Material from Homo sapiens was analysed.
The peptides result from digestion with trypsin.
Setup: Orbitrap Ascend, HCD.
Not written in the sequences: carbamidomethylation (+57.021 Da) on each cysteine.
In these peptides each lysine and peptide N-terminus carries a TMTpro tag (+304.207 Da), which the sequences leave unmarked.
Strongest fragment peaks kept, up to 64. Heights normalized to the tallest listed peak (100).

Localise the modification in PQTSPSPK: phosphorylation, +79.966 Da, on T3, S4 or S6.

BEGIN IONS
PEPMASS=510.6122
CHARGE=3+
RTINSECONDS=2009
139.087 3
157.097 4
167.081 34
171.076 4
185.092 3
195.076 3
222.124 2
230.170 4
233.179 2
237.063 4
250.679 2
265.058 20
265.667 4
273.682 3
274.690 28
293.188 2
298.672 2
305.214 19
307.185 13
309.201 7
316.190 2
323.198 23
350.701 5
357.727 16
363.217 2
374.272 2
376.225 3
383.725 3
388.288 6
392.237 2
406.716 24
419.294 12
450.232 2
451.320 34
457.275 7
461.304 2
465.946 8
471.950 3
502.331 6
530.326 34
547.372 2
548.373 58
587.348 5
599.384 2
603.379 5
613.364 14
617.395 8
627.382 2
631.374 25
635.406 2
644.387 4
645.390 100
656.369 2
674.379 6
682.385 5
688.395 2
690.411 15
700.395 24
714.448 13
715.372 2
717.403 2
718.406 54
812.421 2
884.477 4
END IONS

y(4)++ at 406.716, y(3) at 715.372 and b(4) at 718.406: consistent with S6, not with S4. The modification must be on S6, not on T3, to fit y(4)++ at 406.716, b(3) at 631.374 and b(4) at 718.406. The position is S6, as in PQTSPS[Phospho]PK.

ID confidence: near certain, 99%
Identified fragments:
- 157.097: int(SP-CO)
- 167.081: int(SP-H2O)
- 185.092: int(SP)
- 237.063: int(PS[Phospho]-CO)
- 265.058: int(PS[Phospho])
- 274.690: y(2)++
- 305.214: tag ion
- 309.201: y(3)-H3PO4++
- 357.727: y(4)-H3PO4++
- 374.272: a(1)
- 406.716: y(4)++
- 450.232: y(5)++
- 451.320: y(1)
- 502.331: a(2)
- 530.326: b(2)
- 548.373: y(2)
- 603.379: a(3)
- 613.364: b(3)-H2O
- 617.395: y(3)-H3PO4
- 631.374: b(3)
- 690.411: a(4)
- 700.395: b(4)-H2O
- 714.448: y(4)-H3PO4
- 715.372: y(3)
- 718.406: b(4)
- 812.421: y(4)
- 884.477: b(6)-H3PO4